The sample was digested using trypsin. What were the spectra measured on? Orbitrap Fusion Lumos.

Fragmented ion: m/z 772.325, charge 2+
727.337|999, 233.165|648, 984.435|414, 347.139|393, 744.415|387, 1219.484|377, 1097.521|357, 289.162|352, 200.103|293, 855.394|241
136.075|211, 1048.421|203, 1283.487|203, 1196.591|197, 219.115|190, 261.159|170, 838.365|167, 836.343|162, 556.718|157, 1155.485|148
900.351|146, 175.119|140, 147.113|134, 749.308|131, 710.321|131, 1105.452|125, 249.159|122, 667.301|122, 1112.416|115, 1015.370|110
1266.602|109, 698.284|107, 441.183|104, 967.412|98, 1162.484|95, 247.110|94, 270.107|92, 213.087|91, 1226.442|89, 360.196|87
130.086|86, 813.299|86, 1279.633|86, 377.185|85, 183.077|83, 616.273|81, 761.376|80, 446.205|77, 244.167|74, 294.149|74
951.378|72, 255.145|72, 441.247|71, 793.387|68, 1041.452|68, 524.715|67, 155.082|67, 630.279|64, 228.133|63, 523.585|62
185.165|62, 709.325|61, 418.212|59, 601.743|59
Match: FLGGGPDSDQEM[Oxidation]M[Oxidation]K
Reliability: near certain, 99%
Calculated mass: 1542.6330 Da | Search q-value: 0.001 | Order taken from the database: F1-L2, Q10-E11
Identified fragments: 130.086 is y1-NH3; 147.113 is y1; 228.133 is int(LGG); 233.165 is a2; 261.159 is b2; 270.107 is int(GPD); 294.149 is y2; 377.185 is y3-CH4SO; 441.183 is y3; 524.715 is y9-CH4SO^2+; 556.718 is y9^2+; 698.284 is y5; 749.308 is y6-CH4SO; 813.299 is y6; 836.343 is y7-CH4SO; 900.351 is y7; 951.378 is y8-CH4SO; 1015.370 is y8; 1048.421 is y9-CH4SO; 1105.452 is y10-CH4SO; 1112.416 is y9; 1219.484 is y12-CH4SO; 1283.487 is y12